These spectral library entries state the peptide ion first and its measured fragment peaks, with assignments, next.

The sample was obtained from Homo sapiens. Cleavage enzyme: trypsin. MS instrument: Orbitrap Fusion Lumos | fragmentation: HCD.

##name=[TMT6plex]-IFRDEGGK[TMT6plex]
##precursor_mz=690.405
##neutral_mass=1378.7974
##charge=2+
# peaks
110.071 / 4
136.073 / 3
155.082 / 3
156.123 / 5
157.132 / 4
173.149 / 4
175.119 / 4
175.156 / 2
178.335 / 6
186.153 / 2
230.170 / 39 [whole tag]
315.259 / 6 [a1]
343.254 / 11 [b1]
376.276 / 5 [y1]
433.300 / 3 [y2]
490.321 / 14 [b2]
511.778 / 3
519.281 / 4 [y7(2+)]
566.348 / 3
601.346 / 4 [y4-H2O]
604.406 / 4
612.342 / 5
612.847 / 6
619.362 / 17 [y4]
630.731 / 2
640.384 / 2
646.422 / 7 [b3]
658.362 / 9
660.392 / 8
663.445 / 3
664.436 / 6
667.891 / 3
669.392 / 13
672.887 / 2
673.397 / 3
681.398 / 12 [precursor-H2O(2+)]
681.893 / 100 [precursor-NH3(2+)]
717.349 / 2
734.387 / 12 [y5]
744.426 / 8 [b4-NH3]
761.451 / 14 [b4]
762.435 / 3
765.417 / 3
862.497 / 4 [a5]
873.467 / 5 [b5-NH3]
890.494 / 8 [b5]
937.480 / 3
1005.523 / 4
1020.530 / 4 [y7-NH3]
1022.547 / 18
1037.566 / 3 [y7]
1069.576 / 3
1133.620 / 3
1150.642 / 11
1164.656 / 2
1182.662 / 3
1188.654 / 2
1189.625 / 3
1205.649 / 9
1206.654 / 11
1207.661 / 23
1222.674 / 22
1223.676 / 38
1224.686 / 83
//
Est. probability: 99%

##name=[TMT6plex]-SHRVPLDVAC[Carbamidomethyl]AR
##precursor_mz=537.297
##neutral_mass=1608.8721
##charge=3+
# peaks
110.071 / 25 [Imm-H]
158.092 / 8 [y1-NH3]
175.119 / 28 [y1]
178.326 / 26
183.149 / 9
230.170 / 78 [whole tag]
234.167 / 9
277.654 / 9
284.673 / 12
297.171 / 29 [b3-NH3(2+)]
305.684 / 28 [b3(2+)]
317.203 / 7 [b1]
326.171 / 14 [internal PLD]
346.704 / 7 [b4-NH3(2+)]
363.193 / 22
376.276 / 40
386.261 / 8
406.709 / 11
415.250 / 22
417.246 / 10
451.315 / 100
453.278 / 11
473.328 / 70
477.226 / 8 [y4]
481.805 / 7
500.341 / 8
501.841 / 11
512.746 / 13
513.251 / 15
515.342 / 10
517.801 / 44 [b7(2+)]
518.303 / 50 [b7(2+)+i]
528.338 / 35
528.850 / 10
554.307 / 12
567.835 / 11
576.292 / 35 [y5]
586.414 / 11
593.337 / 19 [b3-NH3]
602.856 / 10 [b9(2+)]
603.358 / 14 [b9(2+)+i]
625.344 / 15
637.365 / 8
637.868 / 10
656.393 / 18
691.325 / 19 [y6]
693.406 / 8
698.444 / 7
719.382 / 8
727.394 / 16
727.889 / 29
744.494 / 20
747.502 / 10
753.398 / 14
757.435 / 8
804.406 / 8 [y7]
854.451 / 10
901.455 / 32 [y8]
901.623 / 13
915.577 / 9
916.579 / 49
918.560 / 18
919.576 / 28 [b6]
1000.538 / 9 [y9]
//
Est. probability: 99%

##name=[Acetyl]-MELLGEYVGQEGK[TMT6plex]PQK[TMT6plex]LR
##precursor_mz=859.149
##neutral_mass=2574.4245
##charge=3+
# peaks
120.081 / 7
136.075 / 15 [Imm-Y]
146.063 / 30 [a1]
174.042 / 4
174.058 / 65 [b1]
175.118 / 16 [y1]
178.329 / 42
199.181 / 5
215.139 / 10 [internal EL-CO]
230.169 / 30 [whole tag]
243.133 / 4 [internal EL]
300.155 / 7 [internal LGE]
303.101 / 81 [b2]
350.135 / 8 [internal GEY]
388.190 / 9 [a3]
416.185 / 38 [b3]
529.270 / 10 [b4]
586.294 / 5 [b5]
621.373 / 7
642.930 / 21 [y7(2+)]
683.402 / 6
707.451 / 5 [y8(2+)]
707.945 / 8
720.752 / 6 [y15(3+)]
721.092 / 12 [y15(3+)+i]
729.410 / 5
758.788 / 6
762.965 / 4 [y9-NH3(2+)]
771.465 / 5
774.468 / 5
791.477 / 7 [y10-NH3(2+)]
791.983 / 8 [y10-NH3(2+)+i]
799.991 / 31 [y10(2+)]
801.437 / 8
801.793 / 4
809.983 / 5
810.496 / 6
849.528 / 13 [y11(2+)]
850.026 / 28
853.536 / 9 [y5-NH3]
867.017 / 4
870.571 / 21 [y5]
900.487 / 10
917.520 / 5
931.055 / 30 [y12(2+)]
995.582 / 8 [y13(2+)]
996.081 / 17 [y13(2+)+i]
1002.576 / 4
1003.572 / 6
1007.075 / 4
1015.089 / 4 [y14-H2O(2+)]
1015.573 / 11 [y14-NH3(2+)]
1024.088 / 60 [y14(2+)]
1024.590 / 100 [y14(2+)+i]
1072.105 / 4 [y15-NH3(2+)]
1080.626 / 18 [y15(2+)]
1081.131 / 40 [y15(2+)+i]
1128.697 / 4
1137.174 / 5 [y16(2+)]
1137.668 / 12 [y16(2+)+i]
1202.195 / 7
1210.161 / 5
1284.836 / 4 [y7]
1598.966 / 7 [y10]
//
Est. probability: 99%

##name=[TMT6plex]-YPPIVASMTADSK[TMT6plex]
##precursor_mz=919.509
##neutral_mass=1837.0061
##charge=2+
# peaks
120.080 / 16
148.823 / 8
148.836 / 9
173.150 / 5
175.156 / 5
178.321 / 15
178.340 / 5
183.149 / 4
188.159 / 4
207.113 / 4
229.165 / 4
230.170 / 82 [whole tag]
277.118 / 9
308.196 / 4 [internal PPI]
313.244 / 6
316.165 / 14
364.150 / 9
365.239 / 19 [a1]
376.276 / 18 [y1]
393.234 / 33 [b1]
407.266 / 9 [internal PPIV]
435.231 / 4
457.332 / 5
463.220 / 13
463.308 / 23 [y2]
464.830 / 4
465.332 / 69
473.329 / 100
477.234 / 4
478.306 / 4 [internal PPIVA]
558.366 / 9
572.394 / 13
576.304 / 5
578.336 / 8 [y3]
631.900 / 15
688.439 / 11
691.399 / 4
723.399 / 33 [y12(2+)]
750.422 / 9 [y5]
752.963 / 9
762.482 / 4
790.461 / 7
799.487 / 5 [b5]
826.492 / 12
870.014 / 15
881.472 / 5
910.541 / 10
929.655 / 12
956.220 / 4
964.564 / 9
968.495 / 11 [y7]
983.487 / 9
1039.528 / 13 [y8]
1044.687 / 12
1115.722 / 20
1138.605 / 10 [y9]
1238.708 / 5
1262.783 / 10
1266.696 / 27
1337.776 / 8
1348.733 / 5 [y11]
1365.770 / 22
1445.792 / 26 [y12]
1680.957 / 9
//
Est. probability: 99%